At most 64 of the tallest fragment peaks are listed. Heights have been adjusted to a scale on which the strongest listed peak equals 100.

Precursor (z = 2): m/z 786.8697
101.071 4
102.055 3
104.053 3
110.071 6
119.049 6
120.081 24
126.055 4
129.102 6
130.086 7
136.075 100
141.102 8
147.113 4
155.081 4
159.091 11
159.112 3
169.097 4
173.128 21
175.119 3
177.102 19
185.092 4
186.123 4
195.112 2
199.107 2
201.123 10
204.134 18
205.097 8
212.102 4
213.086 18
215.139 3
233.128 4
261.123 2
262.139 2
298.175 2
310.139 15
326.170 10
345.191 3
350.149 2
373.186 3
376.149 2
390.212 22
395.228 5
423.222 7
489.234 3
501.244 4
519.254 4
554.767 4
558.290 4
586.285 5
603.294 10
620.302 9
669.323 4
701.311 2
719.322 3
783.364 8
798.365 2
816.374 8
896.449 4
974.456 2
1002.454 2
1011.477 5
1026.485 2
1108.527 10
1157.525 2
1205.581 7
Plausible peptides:
- GFYPPDIYTEWK(cam)	0.50
Ions assigned: {"y1 +K(cam)": 204.134, "y2 +W": 390.212, "y3 +E": 519.254, "y4 +T": 620.302, "y5 +Y": 783.364, "y6 +I": 896.449, "y7 +D": 1011.477, "y8 +P": 1108.527, "y8++": 554.767, "y9 +P": 1205.581, "y9++": 603.294, "b2 +GF": 205.097, "y1-H2O": 186.123, "y2-NH3": 373.186, "y3-H2O": 501.244, "b3-H2O": 350.149, "a2": 177.102, "internal PD-CO": 185.092, "internal PP": 195.112, "internal PD": 213.086, "internal YP-CO": 233.128, "internal YP": 261.123, "internal PPD": 310.139, "internal PDI": 326.170, "internal PPDI": 423.222, "internal PDIY": 489.234, "internal PPDIY": 586.285, "internal PDIYTE": 719.322, "imm(E)": 102.055, "imm(F)": 120.081, "imm(Y)": 136.075, "imm(W)": 159.091}

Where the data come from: The sample originates from Rattus norvegicus. Proteins were digested with trypsin.